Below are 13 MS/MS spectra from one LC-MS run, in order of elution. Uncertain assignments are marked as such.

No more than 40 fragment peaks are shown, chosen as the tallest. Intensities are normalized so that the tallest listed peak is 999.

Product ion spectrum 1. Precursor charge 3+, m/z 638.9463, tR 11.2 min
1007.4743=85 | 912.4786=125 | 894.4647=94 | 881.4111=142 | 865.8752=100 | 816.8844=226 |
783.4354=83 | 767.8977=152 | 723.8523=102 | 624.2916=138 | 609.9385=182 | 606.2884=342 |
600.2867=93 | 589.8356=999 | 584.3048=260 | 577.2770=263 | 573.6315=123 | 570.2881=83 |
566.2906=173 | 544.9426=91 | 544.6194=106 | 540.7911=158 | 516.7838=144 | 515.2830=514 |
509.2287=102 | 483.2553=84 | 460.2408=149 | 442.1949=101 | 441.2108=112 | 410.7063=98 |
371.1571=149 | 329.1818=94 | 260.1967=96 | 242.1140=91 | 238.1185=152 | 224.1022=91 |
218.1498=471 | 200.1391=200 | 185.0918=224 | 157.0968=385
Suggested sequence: SPGEAKS[Phospho]PAEAKS[Phospho]PAEAK
Est. probability: 99%
Ions assigned: [(157.10, "a_2"), (185.09, "b_2"), (200.14, "y_2-H2O"), (218.15, "y_2"), (224.10, "b_3-H2O"), (242.11, "b_3"), (329.18, "y_3-H2O"), (371.16, "b_4"), (441.21, "y_8++"), (442.19, "b_5"), (483.26, "int. PGEAK"), (515.28, "y_5"), (540.79, "y_11-H3PO4++"), (570.29, "b_6"), (584.30, "y_6-H3PO4"), (606.29, "parent-H3PO4+++"), (609.94, "y_17+++"), (624.29, "y_12-H3PO4++"), (723.85, "y_14-H3PO4++"), (783.44, "y_8-H3PO4"), (816.88, "y_16-H3PO4++"), (865.88, "y_16++"), (881.41, "y_8"), (912.48, "y_9-H3PO4"), (1007.47, "b_11-H3PO4")]

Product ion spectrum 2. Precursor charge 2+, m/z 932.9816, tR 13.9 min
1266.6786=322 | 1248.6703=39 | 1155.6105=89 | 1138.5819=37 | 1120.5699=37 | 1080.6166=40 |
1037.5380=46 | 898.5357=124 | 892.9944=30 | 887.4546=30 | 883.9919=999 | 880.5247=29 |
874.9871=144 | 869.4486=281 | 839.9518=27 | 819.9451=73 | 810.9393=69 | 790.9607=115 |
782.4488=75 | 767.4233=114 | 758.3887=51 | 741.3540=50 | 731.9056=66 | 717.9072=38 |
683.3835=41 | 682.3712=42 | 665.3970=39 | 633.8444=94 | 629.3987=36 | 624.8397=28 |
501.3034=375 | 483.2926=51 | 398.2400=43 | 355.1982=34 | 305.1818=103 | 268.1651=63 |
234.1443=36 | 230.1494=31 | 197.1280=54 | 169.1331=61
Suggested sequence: ADSRES[Phospho]LKPATKPVASK
Est. probability: 55%
Other candidates: ADS[Phospho]RESLKPATKPVASK - 45%
Ions assigned (best match): [(169.13, "int. PV-CO"), (197.13, "int. PV"), (230.15, "int. TK"), (234.14, "y_2"), (268.17, "int. PVA"), (305.18, "y_3"), (355.20, "int. PVAS"), (398.24, "int. KPAT"), (483.29, "y_5-H2O"), (501.30, "y_5"), (629.40, "y_6"), (633.84, "b_12-H3PO4++"), (682.37, "b_13-H3PO4++"), (731.91, "b_14-H3PO4++"), (741.35, "b_7-H3PO4"), (767.42, "b_15-H3PO4++"), (790.96, "y_15-H3PO4++"), (810.94, "b_16-H3PO4++"), (839.95, "y_15++"), (869.45, "b_8-H3PO4"), (880.52, "y_9-H2O"), (883.99, "parent-H3PO4++"), (898.54, "y_9"), (1037.54, "b_10-H3PO4"), (1138.58, "b_11-H3PO4"), (1266.68, "b_12-H3PO4")]

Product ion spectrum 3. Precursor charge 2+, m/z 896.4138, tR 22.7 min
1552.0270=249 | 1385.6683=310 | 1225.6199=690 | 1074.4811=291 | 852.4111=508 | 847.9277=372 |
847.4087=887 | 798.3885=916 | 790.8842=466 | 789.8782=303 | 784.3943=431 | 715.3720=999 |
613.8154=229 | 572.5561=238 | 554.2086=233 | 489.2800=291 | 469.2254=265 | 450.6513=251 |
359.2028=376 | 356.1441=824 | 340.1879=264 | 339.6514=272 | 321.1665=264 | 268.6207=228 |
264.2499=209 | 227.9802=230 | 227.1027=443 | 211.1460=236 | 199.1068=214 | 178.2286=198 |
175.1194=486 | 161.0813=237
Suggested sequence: IPEEPTDKS[Phospho]PETVNR
Est. probability: 98%
Ions assigned: [(175.12, "y_1"), (199.11, "int. PT"), (211.15, "b_2"), (227.10, "int. PE"), (340.19, "b_3"), (356.14, "int. PEE"), (469.23, "b_4"), (489.28, "y_4"), (715.37, "y_6"), (784.39, "y_7-H3PO4"), (790.88, "y_14-H3PO4++"), (1225.62, "y_11-H3PO4")]

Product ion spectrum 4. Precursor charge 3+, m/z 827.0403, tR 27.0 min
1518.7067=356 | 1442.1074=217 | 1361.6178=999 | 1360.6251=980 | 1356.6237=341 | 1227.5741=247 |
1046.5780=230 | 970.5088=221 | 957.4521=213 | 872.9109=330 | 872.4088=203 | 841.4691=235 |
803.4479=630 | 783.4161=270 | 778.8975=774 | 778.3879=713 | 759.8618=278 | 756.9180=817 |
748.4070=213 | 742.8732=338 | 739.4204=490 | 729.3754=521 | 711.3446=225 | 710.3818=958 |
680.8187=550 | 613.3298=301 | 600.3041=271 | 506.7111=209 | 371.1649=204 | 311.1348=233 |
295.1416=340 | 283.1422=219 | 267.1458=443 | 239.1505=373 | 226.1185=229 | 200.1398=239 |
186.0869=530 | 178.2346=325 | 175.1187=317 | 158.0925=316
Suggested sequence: NAGQVVS[Phospho]PQSAPAC[Carbamidomethyl]AENKNDVSR
Est. probability: 90%
Ions assigned: [(158.09, "a_2"), (175.12, "y_1"), (186.09, "b_2"), (371.16, "b_4"), (680.82, "y_12++"), (759.86, "y_14++"), (872.41, "y_16++"), (872.91, "y_16++ isotope"), (1360.63, "y_12"), (1361.62, "y_12 isotope"), (1518.71, "y_14")]

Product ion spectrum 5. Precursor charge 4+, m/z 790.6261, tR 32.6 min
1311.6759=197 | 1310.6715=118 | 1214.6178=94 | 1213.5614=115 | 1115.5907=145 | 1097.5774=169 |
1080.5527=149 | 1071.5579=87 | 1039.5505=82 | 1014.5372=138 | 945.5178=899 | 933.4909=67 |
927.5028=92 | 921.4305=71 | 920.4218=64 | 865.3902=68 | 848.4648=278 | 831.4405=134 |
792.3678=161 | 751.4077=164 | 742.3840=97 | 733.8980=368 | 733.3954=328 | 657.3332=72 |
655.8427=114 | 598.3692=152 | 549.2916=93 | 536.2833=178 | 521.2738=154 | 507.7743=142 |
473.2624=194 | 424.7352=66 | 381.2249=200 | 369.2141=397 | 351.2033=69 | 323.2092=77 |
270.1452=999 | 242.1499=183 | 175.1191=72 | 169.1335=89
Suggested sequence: YGGSVGSRSS[Phospho]PPATDPGPVPSSPSQEPPTKR
Est. probability: 35%
Other candidates: YGGS[Phospho]VGSRSSPPATDPGPVPSSPSQEPPTKR - 10%; YGGSVGS[Phospho]RSSPPATDPGPVPSSPSQEPPTKR - 5%; YGGSVGSRS[Phospho]SPPATDPGPVPSSPSQEPPTKR - 5%
Ions assigned (best match): [(175.12, "y_1"), (598.37, "y_5"), (655.84, "y_12++"), (920.42, "b_10-H3PO4"), (921.43, "b_10-H3PO4 isotope"), (1039.55, "y_9"), (1071.56, "y_21++"), (1310.67, "y_12")]

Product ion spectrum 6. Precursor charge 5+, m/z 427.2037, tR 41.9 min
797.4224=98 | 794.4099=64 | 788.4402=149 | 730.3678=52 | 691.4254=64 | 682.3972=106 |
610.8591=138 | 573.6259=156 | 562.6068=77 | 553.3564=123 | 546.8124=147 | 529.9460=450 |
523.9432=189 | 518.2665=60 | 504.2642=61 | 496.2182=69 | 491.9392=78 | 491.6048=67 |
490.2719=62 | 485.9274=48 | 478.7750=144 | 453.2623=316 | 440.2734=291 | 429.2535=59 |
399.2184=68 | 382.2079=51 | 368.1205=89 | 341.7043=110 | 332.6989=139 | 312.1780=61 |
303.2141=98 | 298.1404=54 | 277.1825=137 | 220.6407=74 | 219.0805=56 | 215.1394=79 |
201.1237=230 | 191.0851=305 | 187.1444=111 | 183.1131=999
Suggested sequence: EVSMDDHKLS[Phospho]LDELHRK
Est. probability: 99%
Ions assigned: [(201.12, "a_2"), (220.64, "y_3++"), (277.18, "y_4++"), (298.14, "b_3-H2O"), (303.21, "y_2"), (332.70, "y_5-H2O++"), (341.70, "y_5++"), (368.12, "int. DDH"), (399.22, "y_6++"), (440.27, "y_3"), (490.27, "y_8-H3PO4++"), (496.22, "int. DDHK"), (546.81, "y_9-H3PO4++"), (553.36, "y_4"), (562.61, "y_13+++"), (610.86, "y_10-H3PO4++"), (682.40, "y_5"), (794.41, "y_13-H3PO4++"), (797.42, "y_6")]

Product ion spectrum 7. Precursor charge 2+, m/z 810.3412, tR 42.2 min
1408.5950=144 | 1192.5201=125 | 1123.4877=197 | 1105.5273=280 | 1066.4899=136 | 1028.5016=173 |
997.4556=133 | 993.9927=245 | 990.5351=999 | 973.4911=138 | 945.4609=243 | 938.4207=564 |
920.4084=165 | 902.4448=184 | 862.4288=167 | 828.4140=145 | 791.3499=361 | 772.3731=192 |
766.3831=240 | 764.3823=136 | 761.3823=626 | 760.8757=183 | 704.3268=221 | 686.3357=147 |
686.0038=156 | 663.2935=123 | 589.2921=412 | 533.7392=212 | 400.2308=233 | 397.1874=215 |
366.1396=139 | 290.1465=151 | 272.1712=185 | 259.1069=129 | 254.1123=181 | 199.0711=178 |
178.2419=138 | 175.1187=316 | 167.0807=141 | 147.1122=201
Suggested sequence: ISES[Phospho]GQFSDGLEDR
Est. probability: 85%
Other candidates: IS[Phospho]ESGQFSDGLEDR - 5%
Ions assigned (best match): [(175.12, "y_1"), (290.15, "y_2"), (533.74, "y_9++"), (589.29, "y_5"), (704.33, "y_6"), (791.35, "y_7"), (920.41, "y_8-H2O"), (938.42, "y_8"), (1066.49, "y_9"), (1123.49, "y_10"), (1192.52, "y_11-H3PO4"), (1408.60, "y_13-H3PO4")]

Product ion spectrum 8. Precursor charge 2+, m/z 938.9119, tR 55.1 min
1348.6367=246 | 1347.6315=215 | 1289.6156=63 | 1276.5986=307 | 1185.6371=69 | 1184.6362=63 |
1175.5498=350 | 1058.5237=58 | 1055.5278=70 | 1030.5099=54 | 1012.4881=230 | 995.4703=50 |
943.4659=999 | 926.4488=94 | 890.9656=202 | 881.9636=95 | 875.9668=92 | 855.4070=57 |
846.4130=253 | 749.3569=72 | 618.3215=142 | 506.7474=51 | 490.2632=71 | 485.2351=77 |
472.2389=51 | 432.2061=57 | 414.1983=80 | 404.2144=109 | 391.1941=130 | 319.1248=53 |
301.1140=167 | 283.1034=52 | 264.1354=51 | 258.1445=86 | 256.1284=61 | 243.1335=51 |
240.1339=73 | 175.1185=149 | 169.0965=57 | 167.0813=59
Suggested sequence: SSSGLATYS[Phospho]PPMGAVSER
Est. probability: 99%
Ions assigned: [(175.12, "y_1"), (240.13, "int. SGL-H2O"), (258.14, "int. SGL"), (301.11, "b_4-H2O"), (319.12, "b_4"), (391.19, "y_3"), (404.21, "a_5"), (414.20, "b_5-H2O"), (432.21, "b_5"), (472.24, "y_9++"), (485.24, "b_6-H2O"), (490.26, "y_4"), (506.75, "y_10-H3PO4++"), (618.32, "y_6"), (749.36, "y_7"), (846.41, "y_8"), (926.45, "y_9-NH3"), (943.47, "y_9"), (1012.49, "y_10-H3PO4"), (1175.55, "y_11-H3PO4"), (1276.60, "y_12-H3PO4"), (1347.63, "y_13-H3PO4"), (1348.64, "y_13-H3PO4 isotope")]

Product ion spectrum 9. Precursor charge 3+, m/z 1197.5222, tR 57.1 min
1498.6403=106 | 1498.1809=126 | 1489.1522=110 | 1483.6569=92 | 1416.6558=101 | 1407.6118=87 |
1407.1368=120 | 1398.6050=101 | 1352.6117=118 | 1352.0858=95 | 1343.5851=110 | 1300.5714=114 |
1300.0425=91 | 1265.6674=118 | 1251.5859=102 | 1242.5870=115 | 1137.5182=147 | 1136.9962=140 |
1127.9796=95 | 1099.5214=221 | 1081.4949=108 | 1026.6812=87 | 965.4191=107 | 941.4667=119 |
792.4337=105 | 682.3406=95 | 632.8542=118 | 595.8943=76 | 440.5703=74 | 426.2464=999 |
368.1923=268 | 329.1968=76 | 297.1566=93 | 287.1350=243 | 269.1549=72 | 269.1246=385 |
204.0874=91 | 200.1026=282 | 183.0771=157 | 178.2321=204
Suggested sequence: AQSVLYQSDLDESESC[Carbamidomethyl]TAEDGATSRPLSS[Phospho]PPGR
Est. probability: 70%
Other candidates: AQSVLYQSDLDESESC[Carbamidomethyl]TAEDGATSRPLS[Phospho]SPPGR - 15%
Ions assigned (best match): [(183.08, "b_2-NH3"), (200.10, "b_2"), (269.12, "b_3-H2O"), (287.14, "b_3"), (329.20, "y_3"), (368.19, "b_4-H2O"), (426.25, "y_4"), (792.43, "y_8-H3PO4"), (1137.00, "y_22-H3PO4++"), (1300.04, "y_24++"), (1352.09, "y_26-H3PO4++")]

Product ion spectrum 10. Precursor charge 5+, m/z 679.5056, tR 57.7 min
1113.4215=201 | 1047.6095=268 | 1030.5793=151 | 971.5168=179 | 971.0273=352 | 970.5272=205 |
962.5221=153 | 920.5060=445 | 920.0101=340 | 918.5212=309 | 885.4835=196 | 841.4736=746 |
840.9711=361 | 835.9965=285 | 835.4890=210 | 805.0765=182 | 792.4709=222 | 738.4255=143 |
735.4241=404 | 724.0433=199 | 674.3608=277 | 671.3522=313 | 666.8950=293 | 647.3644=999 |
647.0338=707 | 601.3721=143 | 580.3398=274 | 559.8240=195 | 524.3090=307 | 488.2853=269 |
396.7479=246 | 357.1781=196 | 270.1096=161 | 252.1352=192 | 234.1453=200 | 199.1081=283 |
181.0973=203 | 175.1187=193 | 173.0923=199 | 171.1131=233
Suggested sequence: APES[Phospho]DTGDEDQDQERDAVFLKDNHLAIER
Est. probability: 40%
Other candidates: APESDT[Phospho]GDEDQDQERDAVFLKDNHLAIER - 20%
Ions assigned (best match): [(175.12, "y_1"), (488.29, "y_4"), (601.37, "y_5"), (738.43, "y_6")]

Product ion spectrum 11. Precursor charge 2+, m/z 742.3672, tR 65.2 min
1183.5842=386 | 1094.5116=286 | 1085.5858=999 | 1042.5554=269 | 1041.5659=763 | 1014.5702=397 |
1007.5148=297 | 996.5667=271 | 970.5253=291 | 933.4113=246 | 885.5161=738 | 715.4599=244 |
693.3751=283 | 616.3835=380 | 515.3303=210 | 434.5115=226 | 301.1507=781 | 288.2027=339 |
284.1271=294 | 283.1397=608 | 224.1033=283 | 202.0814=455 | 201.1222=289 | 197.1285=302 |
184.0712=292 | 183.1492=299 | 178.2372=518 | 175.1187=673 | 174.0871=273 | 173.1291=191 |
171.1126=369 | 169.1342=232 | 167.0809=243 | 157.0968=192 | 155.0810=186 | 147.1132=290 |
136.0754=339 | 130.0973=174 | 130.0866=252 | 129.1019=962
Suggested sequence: NSVAETS[Phospho]VTNLLR
Est. probability: 50%
Other candidates: NSVAET[Phospho]SVTNLLR - 35%
Ions assigned (best match): [(171.11, "int. VA"), (173.13, "int. VT-CO"), (174.09, "a_2"), (175.12, "y_1"), (184.07, "b_2-H2O"), (201.12, "int. VT"), (202.08, "b_2"), (283.14, "b_3-H2O"), (284.13, "b_3-NH3"), (288.20, "y_2"), (301.15, "b_3"), (515.33, "y_4"), (616.38, "y_5"), (693.38, "parent-H3PO4++"), (715.46, "y_6"), (885.52, "y_8-H3PO4"), (1014.57, "y_9-H3PO4"), (1085.59, "y_10-H3PO4"), (1094.51, "y_9-H2O"), (1183.58, "y_10")]

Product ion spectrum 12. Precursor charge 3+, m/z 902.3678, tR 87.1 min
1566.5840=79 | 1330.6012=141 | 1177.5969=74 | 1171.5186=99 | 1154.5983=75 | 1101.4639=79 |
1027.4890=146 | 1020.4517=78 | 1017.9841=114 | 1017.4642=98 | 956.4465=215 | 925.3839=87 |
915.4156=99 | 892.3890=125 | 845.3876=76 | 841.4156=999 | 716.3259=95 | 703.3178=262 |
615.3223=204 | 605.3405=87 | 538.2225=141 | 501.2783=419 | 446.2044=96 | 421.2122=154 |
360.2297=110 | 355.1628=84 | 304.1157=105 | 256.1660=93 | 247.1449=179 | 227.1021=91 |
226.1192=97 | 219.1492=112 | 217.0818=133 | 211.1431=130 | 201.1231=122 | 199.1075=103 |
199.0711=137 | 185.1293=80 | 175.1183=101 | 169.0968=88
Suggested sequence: [Acetyl]-ASPGSGFWSFGS[Phospho]EDGSADPENPGTAR
Est. probability: 30%
Other candidates: [Acetyl]-ASPGSGFWS[Phospho]FGSEDGSADPENPGTAR - 30%; [Acetyl]-ASPGS[Phospho]GFWSFGSEDGSADPENPGTAR - 15%; [Acetyl]-AS[Phospho]PGSGFWSFGSEDGSADPENPGTAR - 5%
Ions assigned (best match): [(175.12, "y_1"), (199.11, "int. PE-CO"), (227.10, "int. PE"), (355.16, "b_4"), (421.21, "y_8++"), (446.20, "int. PGSGF"), (501.28, "y_5"), (615.32, "y_6"), (841.42, "y_8"), (956.45, "y_9"), (1027.49, "y_10"), (1171.52, "y_12")]

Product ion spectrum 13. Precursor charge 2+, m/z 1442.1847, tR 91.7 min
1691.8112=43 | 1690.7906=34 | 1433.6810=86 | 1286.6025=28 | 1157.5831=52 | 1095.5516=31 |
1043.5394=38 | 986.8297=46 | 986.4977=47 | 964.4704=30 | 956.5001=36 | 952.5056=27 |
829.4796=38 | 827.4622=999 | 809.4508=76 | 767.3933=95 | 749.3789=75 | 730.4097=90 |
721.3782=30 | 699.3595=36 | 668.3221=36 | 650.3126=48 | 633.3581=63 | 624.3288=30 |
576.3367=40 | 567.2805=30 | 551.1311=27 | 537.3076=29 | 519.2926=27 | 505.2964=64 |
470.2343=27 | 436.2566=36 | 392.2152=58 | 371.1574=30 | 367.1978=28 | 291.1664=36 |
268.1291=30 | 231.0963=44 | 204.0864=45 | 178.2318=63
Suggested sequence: TEAVS[Phospho]PTVSQLSAVFENSEPPGALTSGK
Est. probability: 70%
Other candidates: TEAVSPTVSQLS[Phospho]AVFENSEPPGALTSGK - 10%; TEAVSPTVS[Phospho]QLSAVFENSEPPGALTSGK - 10%; TEAVSPT[Phospho]VSQLSAVFENSEPPGALTSGK - 5%
Ions assigned (best match): [(231.10, "b_2"), (291.17, "y_3"), (392.22, "y_4"), (436.26, "int. PPGAL"), (505.30, "y_5"), (567.28, "b_6-H3PO4"), (576.34, "y_6"), (633.36, "y_7"), (668.32, "b_7-H3PO4"), (730.41, "y_8"), (767.39, "b_8-H3PO4"), (809.45, "y_9-H2O"), (827.46, "y_9"), (956.50, "y_10"), (1043.54, "y_11"), (1095.55, "b_11-H3PO4"), (1157.58, "y_12"), (1286.60, "y_13"), (1433.68, "y_14")]

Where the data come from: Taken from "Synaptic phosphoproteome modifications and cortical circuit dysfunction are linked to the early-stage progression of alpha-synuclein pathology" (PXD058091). Organism: Mus musculus. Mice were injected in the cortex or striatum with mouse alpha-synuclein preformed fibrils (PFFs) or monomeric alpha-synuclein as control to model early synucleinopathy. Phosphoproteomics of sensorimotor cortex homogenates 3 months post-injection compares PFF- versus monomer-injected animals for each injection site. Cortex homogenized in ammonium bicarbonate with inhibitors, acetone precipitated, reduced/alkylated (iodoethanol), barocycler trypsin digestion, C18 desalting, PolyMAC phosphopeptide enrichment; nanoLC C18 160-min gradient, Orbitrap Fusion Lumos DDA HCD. The sample: strain: C57; material: sensorimotor cortex homogenate; treatment: alpha-synuclein preformed fibrils; time: 3 months post-injection; extract: phosphopeptide enrichment (PolyMAC). Cleaved with trypsin. Mass spectrometer: Orbitrap Fusion Lumos. Fragmentation method: HCD.